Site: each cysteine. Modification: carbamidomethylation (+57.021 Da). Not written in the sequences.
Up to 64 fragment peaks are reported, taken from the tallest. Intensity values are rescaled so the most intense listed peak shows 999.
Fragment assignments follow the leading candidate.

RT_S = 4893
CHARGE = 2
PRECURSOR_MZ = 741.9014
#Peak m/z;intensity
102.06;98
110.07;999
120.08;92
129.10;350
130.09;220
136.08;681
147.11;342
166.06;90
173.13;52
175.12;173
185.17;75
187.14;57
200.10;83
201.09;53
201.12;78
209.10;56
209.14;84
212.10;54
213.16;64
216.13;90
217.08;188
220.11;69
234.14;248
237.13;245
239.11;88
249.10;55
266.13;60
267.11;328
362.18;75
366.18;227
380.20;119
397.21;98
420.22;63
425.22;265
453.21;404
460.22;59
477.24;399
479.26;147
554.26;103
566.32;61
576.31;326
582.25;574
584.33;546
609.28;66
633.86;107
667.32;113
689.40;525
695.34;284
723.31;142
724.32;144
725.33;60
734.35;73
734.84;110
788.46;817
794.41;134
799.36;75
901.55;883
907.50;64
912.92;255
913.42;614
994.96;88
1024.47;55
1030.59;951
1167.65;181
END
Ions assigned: 175.12 [y1], 420.22 [y4], 477.24 [y5], 576.31 [y6], 689.40 [y7], 788.46 [y8], 901.55 [y9], 1030.59 [y10], 1167.65 [y11], 584.33 [y11 2+], 633.86 [y12 2+], 217.08 [b2], 453.21 [b4], 582.25 [b5], 695.34 [b6], 794.41 [b7], 460.22 [y5-NH3], 425.22 [a4], 554.26 [a5], 185.17 [int(IV-CO)], 209.14 [int(VH-CO)], 213.16 [int(IV)], 237.13 [int(VH)], 239.11 [int(HE-CO)], 249.10 [int(HE-H2O)], 267.11 [int(HE)], 366.18 [int(VHE)], 479.26 [int(VHEI)], 102.06 [E immonium], 110.07 [H immonium]
Best hit: TDVHEIVLVGGSTR
P(correct): 99%
Modifications: none | Precursor error: +3.0 ppm | Explained intensity: 66% | Cleavages seen: 10 of 13 | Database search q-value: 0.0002 | Taxon: Caenorhabditis elegans | Observed mass: 1481.788 Da | Order not fixed by the main ion series: T1-D2, G11-T13

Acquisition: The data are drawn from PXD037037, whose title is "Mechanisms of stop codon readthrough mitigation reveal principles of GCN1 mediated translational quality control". Species in the dataset: Caenorhabditis elegans and Homo sapiens. Digested with trypsin. The peptide ions were fragmented by HCD; the mass spectrometer was Q Exactive HF.